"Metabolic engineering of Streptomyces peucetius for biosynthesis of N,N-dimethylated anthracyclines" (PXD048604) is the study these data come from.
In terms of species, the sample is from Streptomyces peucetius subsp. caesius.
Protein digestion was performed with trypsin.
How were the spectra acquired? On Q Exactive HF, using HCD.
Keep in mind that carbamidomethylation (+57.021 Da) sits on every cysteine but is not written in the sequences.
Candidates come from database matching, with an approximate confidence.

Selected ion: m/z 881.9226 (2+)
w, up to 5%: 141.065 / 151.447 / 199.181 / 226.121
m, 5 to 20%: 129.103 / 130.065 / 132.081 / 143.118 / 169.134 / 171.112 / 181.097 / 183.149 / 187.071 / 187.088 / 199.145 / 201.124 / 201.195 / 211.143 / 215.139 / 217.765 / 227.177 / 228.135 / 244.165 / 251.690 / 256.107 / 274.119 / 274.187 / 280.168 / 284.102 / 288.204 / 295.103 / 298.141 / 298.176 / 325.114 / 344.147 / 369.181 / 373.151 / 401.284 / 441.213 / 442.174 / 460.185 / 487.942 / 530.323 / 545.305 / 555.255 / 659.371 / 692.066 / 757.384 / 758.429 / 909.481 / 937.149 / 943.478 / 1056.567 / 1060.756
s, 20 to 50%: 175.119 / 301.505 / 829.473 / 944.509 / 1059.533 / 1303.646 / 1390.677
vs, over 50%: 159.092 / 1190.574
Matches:
  ADWSLMDDAVEELLR	0.99
Monoisotopic mass: 1761.8244 Da
Cleavages seen: 13 of 14
From protein: Putative cytochrome P450 (cyp0879, Q70AS1)
Protein positions: 271-285
Measured neutral mass: 1761.831 Da
Residues whose order the peaks leave open: A1-D2
What each peak is: 159.092 = W immonium; 1190.574 = y10; 1059.533 = y9; 944.509 = y8; 1303.646 = y11; 829.473 = y7; 1390.677 = y12; 175.119 = y1; 659.371 = y5; 442.174 = b4-H2O; 758.429 = y6; 187.071 = b2; 530.323 = y4; 143.118 = int. AV-CO; 201.124 = int. SL; 401.284 = y3; 460.185 = b4; 274.119 = int. WS; 373.151 = b3; 227.177 = int. LL; 256.107 = int. WS-H2O; 555.255 = b5-H2O; 288.204 = y2; 171.112 = int. AV; 199.181 = int. LL-CO